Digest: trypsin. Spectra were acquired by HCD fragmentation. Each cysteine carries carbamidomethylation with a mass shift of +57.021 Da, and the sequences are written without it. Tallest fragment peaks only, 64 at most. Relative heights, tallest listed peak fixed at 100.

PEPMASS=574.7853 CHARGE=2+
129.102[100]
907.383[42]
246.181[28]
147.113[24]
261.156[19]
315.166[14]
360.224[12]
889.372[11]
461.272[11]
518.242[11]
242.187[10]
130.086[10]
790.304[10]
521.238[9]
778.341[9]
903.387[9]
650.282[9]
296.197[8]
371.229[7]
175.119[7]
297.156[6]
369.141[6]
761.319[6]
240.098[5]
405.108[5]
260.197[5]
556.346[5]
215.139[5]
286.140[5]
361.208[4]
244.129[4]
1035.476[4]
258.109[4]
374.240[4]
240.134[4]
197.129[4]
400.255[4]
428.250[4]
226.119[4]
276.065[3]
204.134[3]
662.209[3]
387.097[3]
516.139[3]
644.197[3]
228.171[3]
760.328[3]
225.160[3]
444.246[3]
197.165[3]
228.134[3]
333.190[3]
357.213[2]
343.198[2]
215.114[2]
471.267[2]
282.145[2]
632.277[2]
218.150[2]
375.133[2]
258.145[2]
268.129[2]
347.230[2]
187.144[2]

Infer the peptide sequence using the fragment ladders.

The uncharged mass of the precursor at m/z 574.7853 (2+) is 1147.556 Da.

y series (read from the C-terminus; start 19.018, water plus a proton):
y1 147.113: +128.095 = K
y2 246.181: +99.068 = V
y3 361.208: +115.027 = D
y4 521.238: +160.030 = C(+57.02)
y5 650.282: +129.044 = E
y6 778.341: +128.059 = Q
y7 907.383: +129.042 = E
y8 1035.476: +128.093 = K
Mass difference, last y ion to MH+: 113.09 = L/I

With a proton (1.007) as the starting point, the b ladder from the N-terminus reads:
b2 242.187: +241.180 = a gap consistent with K + L/I
b3 371.229: +129.042 = E
b ion 903.387: +532.158 = an unread stretch
From the final b ion to the whole peptide (MH+ minus water): 227.17 = a gap consistent with K + V

Matched peptide: LKEQECDVK. Calculated mass: 1147.554 Da. The ladders do not distinguish L from I.

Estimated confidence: almost certain, 99%
Ions assigned: {"129.102": "y1-H2O", "130.086": "y1-NH3", "147.113": "y1", "225.160": "b2-NH3", "228.171": "y2-H2O", "242.187": "b2", "246.181": "y2", "343.198": "y3-H2O", "361.208": "y3", "371.229": "b3", "375.133": "CDV internal", "387.097": "ECD-H2O internal", "405.108": "ECD internal", "518.242": "y8(2+)", "521.238": "y4", "632.277": "y5-H2O", "650.282": "y5", "760.328": "y6-H2O", "761.319": "y6-NH3", "778.341": "y6", "889.372": "y7-H2O", "903.387": "b7", "907.383": "y7", "1035.476": "y8"}